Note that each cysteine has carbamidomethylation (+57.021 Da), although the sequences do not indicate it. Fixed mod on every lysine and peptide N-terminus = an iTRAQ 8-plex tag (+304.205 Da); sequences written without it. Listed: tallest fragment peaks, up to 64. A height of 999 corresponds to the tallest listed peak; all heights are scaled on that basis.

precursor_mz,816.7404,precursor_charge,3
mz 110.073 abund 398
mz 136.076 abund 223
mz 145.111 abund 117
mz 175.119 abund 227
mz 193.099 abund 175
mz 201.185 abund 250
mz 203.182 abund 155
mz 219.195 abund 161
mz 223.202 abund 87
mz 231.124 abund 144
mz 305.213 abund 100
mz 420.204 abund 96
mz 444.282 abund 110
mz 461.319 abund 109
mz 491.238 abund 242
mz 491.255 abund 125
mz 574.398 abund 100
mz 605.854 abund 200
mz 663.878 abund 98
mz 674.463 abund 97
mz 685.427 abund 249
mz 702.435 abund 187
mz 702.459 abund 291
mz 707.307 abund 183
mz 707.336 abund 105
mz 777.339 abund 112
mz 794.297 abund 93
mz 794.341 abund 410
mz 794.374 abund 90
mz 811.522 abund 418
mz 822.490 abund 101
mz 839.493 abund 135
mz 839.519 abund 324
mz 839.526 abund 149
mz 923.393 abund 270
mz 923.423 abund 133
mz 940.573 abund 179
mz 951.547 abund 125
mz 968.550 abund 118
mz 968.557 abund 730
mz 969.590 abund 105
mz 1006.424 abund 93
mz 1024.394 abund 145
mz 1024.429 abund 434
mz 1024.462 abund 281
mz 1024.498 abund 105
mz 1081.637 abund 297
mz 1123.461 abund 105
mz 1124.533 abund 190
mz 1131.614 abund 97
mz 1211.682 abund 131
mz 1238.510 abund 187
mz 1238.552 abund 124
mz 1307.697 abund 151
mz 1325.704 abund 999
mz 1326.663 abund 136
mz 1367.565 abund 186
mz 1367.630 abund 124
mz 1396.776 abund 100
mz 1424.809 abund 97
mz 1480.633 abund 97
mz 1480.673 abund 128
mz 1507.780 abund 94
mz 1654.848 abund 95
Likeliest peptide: RLQHELEDVTESSEAMNR (confident, 99%)
Mods: only the fixed ones; Calculated mass: 2447.2018 Da; Precursor error: -1.0 ppm; Explained intensity: 59%; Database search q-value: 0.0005; Species: Felis catus; Neutral mass: 2447.199 Da; Order not shown by the fragments: S13-E14, M16-N17
Peak annotations:
mz 110.073 abund 398 immonium H
mz 136.076 abund 223 ?
mz 145.111 abund 117 ?
mz 175.119 abund 227 y1
mz 193.099 abund 175 ?
mz 201.185 abund 250 ?
mz 203.182 abund 155 ?
mz 219.195 abund 161 ?
mz 223.202 abund 87 ?
mz 231.124 abund 144 ?
mz 305.213 abund 100 tag ion
mz 420.204 abund 96 y3
mz 444.282 abund 110 ?
mz 461.319 abund 109 b1
mz 491.238 abund 242 y4
mz 491.255 abund 125 ?
mz 574.398 abund 100 b2
mz 605.854 abund 200 b7 2+
mz 663.878 abund 98 ?
mz 674.463 abund 97 a3
mz 685.427 abund 249 b3-NH3
mz 702.435 abund 187 ?
mz 702.459 abund 291 b3
mz 707.307 abund 183 y6
mz 707.336 abund 105 ?
mz 777.339 abund 112 ?
mz 794.297 abund 93 ?
mz 794.341 abund 410 y7
mz 794.374 abund 90 ?
mz 811.522 abund 418 a4
mz 822.490 abund 101 b4-NH3
mz 839.493 abund 135 ?
mz 839.519 abund 324 b4
mz 839.526 abund 149 ?
mz 923.393 abund 270 y8
mz 923.423 abund 133 ?
mz 940.573 abund 179 ?
mz 951.547 abund 125 b5-NH3
mz 968.550 abund 118 ?
mz 968.557 abund 730 b5
mz 969.590 abund 105 ?
mz 1006.424 abund 93 y9-H2O
mz 1024.394 abund 145 ?
mz 1024.429 abund 434 y9
mz 1024.462 abund 281 ?
mz 1024.498 abund 105 ?
mz 1081.637 abund 297 b6
mz 1123.461 abund 105 ?
mz 1124.533 abund 190 ?
mz 1131.614 abund 97 ?
mz 1211.682 abund 131 ?
mz 1238.510 abund 187 ?
mz 1238.552 abund 124 y11
mz 1307.697 abund 151 b8-H2O
mz 1325.704 abund 999 b8
mz 1326.663 abund 136 ?
mz 1367.565 abund 186 y12
mz 1367.630 abund 124 ?
mz 1396.776 abund 100 ?
mz 1424.809 abund 97 ?
mz 1480.633 abund 97 ?
mz 1480.673 abund 128 y13
mz 1507.780 abund 94 ?
mz 1654.848 abund 95 b11

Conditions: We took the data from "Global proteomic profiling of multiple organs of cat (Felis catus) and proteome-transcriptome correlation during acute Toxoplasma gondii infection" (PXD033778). The sample material stems from Felis catus. Experimental condition: time: 7 days post-infection. Enzyme used for proteolysis: trypsin. Spectrometer: TripleTOF 5600.